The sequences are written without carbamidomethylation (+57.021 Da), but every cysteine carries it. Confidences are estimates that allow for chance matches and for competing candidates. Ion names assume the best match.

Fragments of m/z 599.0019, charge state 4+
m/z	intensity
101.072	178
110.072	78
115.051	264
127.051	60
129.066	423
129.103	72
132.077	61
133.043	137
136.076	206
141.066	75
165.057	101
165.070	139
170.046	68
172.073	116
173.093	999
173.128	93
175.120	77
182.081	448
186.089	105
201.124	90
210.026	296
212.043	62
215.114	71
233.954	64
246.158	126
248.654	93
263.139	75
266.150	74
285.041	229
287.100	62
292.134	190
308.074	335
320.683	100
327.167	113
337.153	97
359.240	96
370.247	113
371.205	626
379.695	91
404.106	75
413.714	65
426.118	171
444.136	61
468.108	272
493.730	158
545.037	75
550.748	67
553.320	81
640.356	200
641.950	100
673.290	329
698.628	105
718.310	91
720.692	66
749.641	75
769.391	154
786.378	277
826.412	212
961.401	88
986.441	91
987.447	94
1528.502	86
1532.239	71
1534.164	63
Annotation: 175.12 = y1 +R, 246.16 = y2 +A, 359.24 = y3 +L, 248.65 = y4 2+ +H, 553.32 = y5 +G, 640.36 = y6 +S, 320.68 = y6 2+, 769.39 = y7 +E, 826.41 = y8 +G, 413.71 = y8 2+, 986.44 = y9 +C, 493.73 = y9 2+, 550.75 = y10 2+ +N, 961.40 = y17 2+, 698.63 = y19 3+ +GD, 129.07 = b2 +AG, 186.09 = b3 +G, 101.07 = a2, 172.07 = internal-GGG, 287.10 = internal-GGGD, 110.07 = immonium H, 133.04 = immonium C(cam), 136.08 = immonium Y, 987.45 = y9 isotope
Candidate: AGGGGGDGGNRNCYNCGESGHLAR, confident, 99%
Cleavages seen: 14 of 23
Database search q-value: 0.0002
Protein match: Uncharacterized protein (Mp_1g04040, A0AAF6ALA9)
Precursor neutral mass: 2391.978 Da
Order not fixed by the main ion series: A1-G2, G6-D7, G8-Y14

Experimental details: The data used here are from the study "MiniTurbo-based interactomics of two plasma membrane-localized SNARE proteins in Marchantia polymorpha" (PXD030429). Taxonomy: Marchantia polymorpha. Cleaved with trypsin. Acquisition details: instrument Q Exactive, fragmentation HCD.